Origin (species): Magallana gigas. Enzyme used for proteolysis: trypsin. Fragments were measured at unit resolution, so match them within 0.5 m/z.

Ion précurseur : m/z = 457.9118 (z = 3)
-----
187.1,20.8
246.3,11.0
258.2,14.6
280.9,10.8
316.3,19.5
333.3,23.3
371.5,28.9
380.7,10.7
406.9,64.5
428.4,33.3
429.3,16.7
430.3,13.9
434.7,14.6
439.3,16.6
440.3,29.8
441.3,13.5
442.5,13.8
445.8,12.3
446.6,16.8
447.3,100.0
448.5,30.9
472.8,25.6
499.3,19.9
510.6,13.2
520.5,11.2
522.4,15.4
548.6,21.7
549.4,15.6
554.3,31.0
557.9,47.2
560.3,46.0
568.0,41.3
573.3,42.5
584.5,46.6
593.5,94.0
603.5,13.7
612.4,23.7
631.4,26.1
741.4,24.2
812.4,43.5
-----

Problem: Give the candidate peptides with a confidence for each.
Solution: DAAGIALEAINSAR (99%)

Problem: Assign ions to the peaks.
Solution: 187.1: b2, 246.3: y2, 258.2: b3, 280.9: y5++, 333.3: y3, 371.5: b8++, 380.7: y7++, 406.9: b9++, 428.4: b5, 447.3: y4, 448.5: y4 isotope, 472.8: y9++, 499.3: b6, 520.5: b11++ or y10-H2O++, 557.9: y11++, 560.3: y5, 593.5: y12++, 612.4: b7, 631.4: y6, 741.4: b8, 812.4: b9